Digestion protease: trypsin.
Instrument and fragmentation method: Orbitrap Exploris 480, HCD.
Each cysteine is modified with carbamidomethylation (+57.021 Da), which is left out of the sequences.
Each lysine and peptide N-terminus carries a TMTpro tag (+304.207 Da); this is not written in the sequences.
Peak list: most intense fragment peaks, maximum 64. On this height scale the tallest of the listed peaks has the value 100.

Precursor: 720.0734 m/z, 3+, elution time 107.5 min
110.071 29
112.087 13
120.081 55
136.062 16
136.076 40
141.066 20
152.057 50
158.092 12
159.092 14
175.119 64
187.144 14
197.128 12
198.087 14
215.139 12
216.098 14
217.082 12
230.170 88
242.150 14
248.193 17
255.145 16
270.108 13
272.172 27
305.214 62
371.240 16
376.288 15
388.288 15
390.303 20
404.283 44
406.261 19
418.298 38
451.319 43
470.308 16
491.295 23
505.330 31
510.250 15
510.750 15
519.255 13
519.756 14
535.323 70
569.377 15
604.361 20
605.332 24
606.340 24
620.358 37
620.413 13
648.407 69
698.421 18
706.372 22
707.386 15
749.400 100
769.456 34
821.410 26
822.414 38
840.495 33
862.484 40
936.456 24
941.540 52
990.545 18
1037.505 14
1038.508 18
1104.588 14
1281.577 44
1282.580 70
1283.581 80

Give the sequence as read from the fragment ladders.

From precursor m/z 720.0734 and charge 3+, the neutral mass comes to 2157.198 Da.

The y series goes from the C-terminus, and its starting value is water plus a proton (19.018):
y1 175.119: +156.101 = R
y2 272.172: +97.053 = P
y3 371.240: +99.068 = V
y4 470.308: +99.068 = V
y5 569.377: +99.069 = V
y6 698.421: +129.044 = E
y7 769.456: +71.035 = A
y8 840.495: +71.039 = A
y9 941.540: +101.045 = T
What is left from the last y ion to MH+: 1216.67 = a gap, left open

b series read N-terminus first; origin at a proton (1.007):
b1 406.261: +405.254 = T with the terminal +304.21
b2 505.330: +99.069 = V
b3 620.358: +115.028 = possibly D
b4 749.400: +129.042 = E
b5 862.484: +113.084 = L/I
b6 990.545: +128.061 = Q
b7 1104.588: +114.043 = N

Given the precursor mass, the b ion at 1104.588 and the y ion at 941.540 break bonds that are 113.08 apart: L/I

From these steps alone: TV[gap 115.028]ELQNLTAAEVVVPR. I and L are not distinguished.

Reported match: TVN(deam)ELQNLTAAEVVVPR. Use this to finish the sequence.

115.028 = N(deam) (calculated 115.027)
The whole peptide comes to 2157.197 Da, against 2157.198 measured.

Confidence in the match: secure
Fragment annotation:
| m/z | ion |
|---|---|
| 175.119 | y(1) |
| 272.172 | y(2) |
| 371.240 | y(3) |
| 470.308 | y(4) |
| 569.377 | y(5) |
| 698.421 | y(6) |
| 769.456 | y(7) |
| 840.495 | y(8) |
| 941.540 | y(9) |
| 406.261 | b(1) |
| 505.330 | b(2) |
| 620.358 | b(3) |
| 749.400 | b(4) |
| 862.484 | b(5) |
| 990.545 | b(6) |
| 1104.588 | b(7) |
| 158.092 | y(1)-17 |
| 255.145 | y(2)-17 |
| 112.087 | R-17 immonium |
| 305.214 | tag ion |